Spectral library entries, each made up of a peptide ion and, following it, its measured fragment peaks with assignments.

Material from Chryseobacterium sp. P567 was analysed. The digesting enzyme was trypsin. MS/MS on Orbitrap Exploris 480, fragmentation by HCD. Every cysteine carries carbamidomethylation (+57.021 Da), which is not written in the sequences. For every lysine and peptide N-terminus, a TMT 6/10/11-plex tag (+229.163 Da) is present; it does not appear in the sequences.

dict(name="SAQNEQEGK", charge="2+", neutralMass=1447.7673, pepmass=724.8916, msms=[(143.518, 5), (175.156, 4), (176.159, 7), (188.160, 7), (202.077, 69), (230.170, 64, "intact tag"), (289.207, 8, "a1+"), (317.202, 21, "b1+"), (360.245, 9, "a2+"), (376.276, 9, "y1+"), (388.239, 19, "b2+"), (433.297, 34, "y2+"), (488.302, 5, "a3+"), (516.297, 19, "b3+"), (562.338, 18, "y3+"), (630.339, 11, "b4+"), (673.372, 5, "y4-NH3+"), (690.397, 23, "y4+"), (702.379, 4), (715.884, 19, "prec-H2O++"), (716.378, 56, "prec-NH3++"), (731.388, 10, "a5+"), (759.382, 21, "b5+"), (819.438, 11, "y5+"), (859.445, 6, "a6+"), (887.437, 15, "b6+"), (933.481, 19, "y6+"), (988.490, 5, "a7+"), (1016.482, 22, "b7+"), (1044.516, 7, "y7-NH3+"), (1061.543, 10, "y7+"), (1073.505, 7, "b8+"), (1091.510, 9), (1132.578, 16, "y8+"), (1164.834, 3), (1219.615, 19), (1273.628, 8), (1274.626, 14), (1290.649, 45), (1291.648, 100)])
Probability: 99%

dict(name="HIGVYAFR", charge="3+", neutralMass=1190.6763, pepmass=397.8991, msms=[(110.071, 2, "imm(H)"), (112.087, 2, "imm(R-NH3)"), (116.070, 3), (120.081, 13, "imm(F)"), (136.076, 42, "imm(Y)"), (158.092, 8, "y1-NH3+"), (170.121, 20), (173.149, 3), (175.119, 25, "y1+"), (175.156, 5), (184.118, 10, "b1++"), (190.097, 5), (191.118, 6, "AF-CO internal"), (202.078, 14), (207.113, 5, "YA-CO internal"), (219.113, 4, "AF internal"), (226.663, 4), (230.170, 29, "intact tag"), (235.108, 6, "YA internal"), (235.144, 3), (240.660, 5, "b2++"), (269.171, 17, "b3++"), (304.708, 10), (305.161, 14, "y2-NH3+"), (320.161, 4, "GVY internal"), (322.187, 11, "y2+"), (339.234, 18, "a1+"), (366.224, 3), (367.229, 100, "b1+"), (376.198, 6, "y3-NH3+"), (393.224, 30, "y3+"), (452.319, 2, "a2+"), (480.313, 10, "b2+"), (537.334, 37, "b3+"), (539.261, 4, "y4-NH3+"), (556.287, 52, "y4+"), (608.407, 6, "a4+"), (636.403, 8, "b4+"), (655.356, 11, "y5+"), (712.377, 30, "y6+")])
Probability: 99%

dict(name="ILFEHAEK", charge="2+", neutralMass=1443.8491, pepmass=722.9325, msms=[(110.071, 20, "imm(H)"), (120.081, 8, "imm(F)"), (136.075, 18), (188.160, 7), (202.077, 85), (230.170, 100, "intact tag"), (248.180, 7), (315.259, 24, "a1+"), (339.167, 9), (343.254, 43, "b1+"), (376.276, 47, "y1+"), (433.297, 14), (456.338, 31, "b2+"), (505.318, 24, "y2+"), (538.755, 22), (548.325, 7), (576.355, 37, "y3+"), (603.407, 22, "b3+"), (608.325, 6), (632.346, 16), (644.366, 7), (649.372, 21), (703.380, 13), (704.454, 7, "a4+"), (713.414, 42, "y4+"), (713.927, 7, "prec-H2O++"), (732.448, 36, "b4+"), (818.409, 7), (841.511, 7, "a5+"), (842.453, 20, "y5+"), (869.506, 20, "b5+"), (940.547, 13, "b6+"), (989.525, 27, "y6+"), (1069.587, 11, "b7+"), (1102.608, 32, "y7+"), (1215.690, 9), (1270.700, 8), (1286.734, 26), (1287.732, 61), (1290.735, 17)])
Probability: 99%

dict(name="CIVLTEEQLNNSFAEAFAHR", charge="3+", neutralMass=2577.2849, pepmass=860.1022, msms=[(110.071, 9, "imm(H)"), (120.081, 16, "imm(F)"), (175.119, 32, "y1+"), (197.128, 12), (202.077, 10), (230.170, 9, "intact tag"), (231.097, 19, "TE internal"), (240.098, 15, "EQ-H2O internal"), (241.082, 13, "EE-H2O internal"), (258.108, 13, "EQ internal"), (259.092, 13, "EE internal"), (301.680, 10), (312.178, 14, "y2+"), (360.140, 10, "TEE internal"), (383.215, 19, "y3+"), (390.201, 18, "b1+"), (399.741, 25), (408.746, 13), (464.262, 23), (475.289, 9, "a2+"), (503.285, 42, "b2+"), (530.283, 19, "y4+"), (601.320, 35, "y5+"), (602.355, 93, "b3+"), (715.437, 100, "b4+"), (730.362, 30, "y6+"), (798.473, 24, "b5-H2O+"), (801.399, 54, "y7+"), (816.484, 53, "b5+"), (927.515, 14, "b6-H2O+"), (945.526, 56, "b6+"), (948.467, 42, "y8+"), (1035.500, 40, "y9+"), (1074.569, 46, "b7+"), (1132.515, 8, "y10-NH3+"), (1149.542, 30, "y10+"), (1202.628, 32, "b8+"), (1246.562, 18, "y11-NH3+"), (1263.585, 42, "y11+"), (1376.671, 13, "y12+")])
Probability: 99%

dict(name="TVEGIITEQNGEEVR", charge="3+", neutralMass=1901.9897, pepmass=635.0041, msms=[(158.092, 3, "y1-NH3+"), (175.119, 19, "y1+"), (197.128, 8, "IT-H2O internal"), (202.078, 7), (203.103, 10, "TE-CO internal"), (213.087, 3, "TE-H2O internal"), (215.139, 5, "IT internal"), (230.170, 6, "intact tag"), (231.098, 9, "TE internal"), (240.098, 5), (274.187, 19, "y2+"), (331.218, 6, "b1+"), (376.276, 4), (403.230, 10, "y3+"), (430.286, 8, "b2+"), (449.301, 4), (463.282, 3), (472.286, 5), (504.334, 4), (532.272, 4, "y4+"), (559.328, 17, "b3+"), (589.294, 22, "y5+"), (611.882, 6), (616.350, 97, "b4+"), (686.310, 6, "y6-NH3+"), (701.439, 31, "a5+"), (703.336, 28, "y6+"), (729.434, 100, "b5+"), (813.382, 4, "y7-H2O+"), (814.370, 15, "y7-NH3+"), (831.394, 27, "y7+"), (842.517, 22, "b6+"), (925.400, 3), (925.554, 6, "b7-H2O+"), (942.425, 5, "y8-H2O+"), (943.564, 5, "b7+"), (960.437, 18, "y8+"), (1044.459, 6, "y9-NH3+"), (1061.485, 31, "y9+"), (1174.569, 4, "y10+")])
Probability: 99%

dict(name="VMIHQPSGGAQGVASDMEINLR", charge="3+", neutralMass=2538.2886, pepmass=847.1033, msms=[(110.071, 63, "imm(H)"), (175.119, 17, "y1+"), (230.170, 9, "intact tag"), (266.125, 9, "HQ internal"), (299.135, 13, "PSGG internal"), (329.239, 16, "b1+"), (342.177, 10), (355.715, 32, "b4++"), (364.228, 35), (370.172, 13, "QPSG internal"), (405.747, 12), (410.167, 10), (419.744, 70, "b5++"), (460.279, 53, "b2+"), (498.231, 11, "PSGGAQ internal"), (515.330, 18, "y4+"), (545.368, 14, "a3+"), (568.808, 30, "b9++"), (573.363, 100, "b3+"), (590.330, 11), (604.327, 22, "b10++"), (612.840, 9), (668.356, 18, "b11++"), (682.427, 22, "a4+"), (696.866, 29, "b12++"), (710.422, 90, "b4+"), (727.448, 21), (775.412, 41, "y6+"), (810.484, 15, "a5+"), (838.479, 74, "b5+"), (890.438, 15, "y7+"), (977.471, 39, "y8+"), (1048.508, 78, "y9+"), (1147.577, 17, "y10+"), (1204.599, 60, "y11+"), (1315.634, 13, "y12-NH3+"), (1332.657, 17, "y12+"), (1403.693, 9, "y13+"), (1517.735, 13, "y15+"), (1701.821, 26, "y17+")])
Probability: 99%